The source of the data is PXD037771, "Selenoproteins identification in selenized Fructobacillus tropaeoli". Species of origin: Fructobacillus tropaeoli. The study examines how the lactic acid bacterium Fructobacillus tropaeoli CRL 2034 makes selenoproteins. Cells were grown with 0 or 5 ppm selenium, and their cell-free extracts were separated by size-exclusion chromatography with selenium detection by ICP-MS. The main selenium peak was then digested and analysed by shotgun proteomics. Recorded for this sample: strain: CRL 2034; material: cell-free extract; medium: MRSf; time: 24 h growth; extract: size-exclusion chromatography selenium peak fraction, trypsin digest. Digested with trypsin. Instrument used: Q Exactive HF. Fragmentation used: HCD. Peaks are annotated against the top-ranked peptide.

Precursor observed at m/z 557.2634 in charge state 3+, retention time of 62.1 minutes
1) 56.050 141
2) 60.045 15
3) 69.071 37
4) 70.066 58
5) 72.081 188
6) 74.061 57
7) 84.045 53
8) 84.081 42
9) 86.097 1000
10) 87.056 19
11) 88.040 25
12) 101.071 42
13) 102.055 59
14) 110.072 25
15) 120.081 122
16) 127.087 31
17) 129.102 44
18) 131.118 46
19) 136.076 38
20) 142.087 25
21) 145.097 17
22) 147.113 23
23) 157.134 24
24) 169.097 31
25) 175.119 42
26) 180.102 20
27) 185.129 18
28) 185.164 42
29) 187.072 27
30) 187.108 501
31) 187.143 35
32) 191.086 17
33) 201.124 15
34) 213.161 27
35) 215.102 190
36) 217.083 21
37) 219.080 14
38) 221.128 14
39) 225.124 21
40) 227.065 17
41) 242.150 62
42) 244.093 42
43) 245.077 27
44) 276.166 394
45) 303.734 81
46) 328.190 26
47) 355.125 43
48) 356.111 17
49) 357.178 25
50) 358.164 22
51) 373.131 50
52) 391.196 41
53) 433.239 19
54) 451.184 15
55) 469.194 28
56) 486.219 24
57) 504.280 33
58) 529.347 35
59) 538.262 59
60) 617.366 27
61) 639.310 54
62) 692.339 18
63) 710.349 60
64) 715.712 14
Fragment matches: [(175.12, "y1"), (276.17, "y2"), (391.20, "y3"), (538.26, "y4"), (639.31, "y5"), (710.35, "y6"), (215.10, "b2"), (328.19, "b3"), (692.34, "y6-H2O"), (88.04, "a1"), (187.11, "a2"), (185.16, "internal-VI-CO"), (191.09, "internal-M[Oxidation]A-CO"), (213.16, "internal-VI"), (217.08, "internal-DT"), (219.08, "internal-M[Oxidation]A"), (227.07, "internal-DE-H2O"), (242.15, "internal-IQ"), (244.09, "internal-QD"), (245.08, "internal-DE"), (357.18, "internal-IQD"), (358.16, "internal-DEL"), (486.22, "internal-IQDE"), (72.08, "V immonium"), (74.06, "T immonium"), (84.05, "E-H2O immonium"), (86.10, "L/I immonium"), (101.07, "Q immonium"), (102.06, "E immonium"), (120.08, "F immonium")]
Top candidate: DVIQDELM[Oxidation]ATFDTR (confidence 99%)
Mods: oxidation on M8
Molecular formula: C70H112N18O27S
Error: +1.1 ppm
Explained intensity: 74%
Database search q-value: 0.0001
Protein match: DNA-directed RNA polymerase subunit beta' (rpoC, A0A3F3H2A3)
Neutral mass: 1668.768 Da
Order not fixed by the main ion series: D1-V2, Q4-M8